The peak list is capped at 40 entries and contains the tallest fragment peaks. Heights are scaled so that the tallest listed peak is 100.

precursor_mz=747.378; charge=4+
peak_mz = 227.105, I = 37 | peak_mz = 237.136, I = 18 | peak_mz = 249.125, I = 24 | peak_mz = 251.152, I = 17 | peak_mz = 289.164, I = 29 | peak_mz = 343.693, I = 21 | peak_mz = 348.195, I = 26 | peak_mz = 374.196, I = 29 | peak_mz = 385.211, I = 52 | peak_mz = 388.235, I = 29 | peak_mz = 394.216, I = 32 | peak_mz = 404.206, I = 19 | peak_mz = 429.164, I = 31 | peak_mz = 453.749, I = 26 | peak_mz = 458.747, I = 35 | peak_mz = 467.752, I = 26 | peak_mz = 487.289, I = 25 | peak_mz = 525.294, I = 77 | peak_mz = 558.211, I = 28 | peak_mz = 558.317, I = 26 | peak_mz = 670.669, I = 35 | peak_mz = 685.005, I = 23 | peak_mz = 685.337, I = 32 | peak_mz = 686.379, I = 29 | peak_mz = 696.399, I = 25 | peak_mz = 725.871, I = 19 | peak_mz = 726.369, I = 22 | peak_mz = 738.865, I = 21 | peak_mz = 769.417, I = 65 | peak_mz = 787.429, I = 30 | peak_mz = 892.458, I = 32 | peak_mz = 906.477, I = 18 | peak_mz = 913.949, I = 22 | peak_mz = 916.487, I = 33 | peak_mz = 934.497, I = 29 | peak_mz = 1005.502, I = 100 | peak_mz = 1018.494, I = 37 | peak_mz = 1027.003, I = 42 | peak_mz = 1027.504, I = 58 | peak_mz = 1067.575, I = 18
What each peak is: {"int. PE": 227.105, "b2": 237.136, "int. TF": 249.125, "int. HI": 251.152, "y2": 289.164, "b6^2": 343.693, "b3": 374.196, "b7-18^2": 385.211, "y3": 388.235, "b7^2": 394.216, "int. PESD": 429.164, "b8-18^2": 458.747, "b8^2": 467.752, "y4": 525.294, "int. PESDE": 558.211, "b5": 558.317, "y17^3": 685.005, "y17^3+i": 685.337, "b6": 686.379, "y5": 696.399, "b7-18": 769.417, "b7": 787.429, "y15^2": 913.949, "b8-18": 916.487, "b8": 934.497, "y17-17^2": 1018.494, "y17^2": 1027.003, "y17^2+i": 1027.504, "y8": 1067.575}
Peptide: VHHIAQTFPESDEVESLEELK[+43.0058]HVNR
ID confidence: 90%
Not ruled out: none in contention
Elemental formula: C129H200N38O44
Monoisotopic mass: 2985.4581 Da
Explained intensity: 74%
Cleavages seen: 12 of 24
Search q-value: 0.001
Measured neutral mass: 2985.483 Da
Stretches of unproven order: V1-H2, I4-A5, P9-E10, S11-L17, E18-L20, N24-R25

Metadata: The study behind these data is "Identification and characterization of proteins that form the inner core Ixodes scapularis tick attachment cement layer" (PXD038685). Organisms in this study: Ixodes scapularis and Oryctolagus cuniculus. The study identifies proteins forming the inner core layer of Ixodes scapularis attachment cement, aiming to find targets whose disruption would prevent tick feeding. Cement was isolated by laser-capture microdissection from cryosections of rabbit skin biopsies at sites where adult female ticks had been attached for 6 h or 24 h, and proteins were identified by LC-MS/MS, with unfed tick mouthparts used for comparison. Sample details: extract: urea protein extract, trypsin digest. The digestion used trypsin. Acquisition instrument: Q Exactive HF.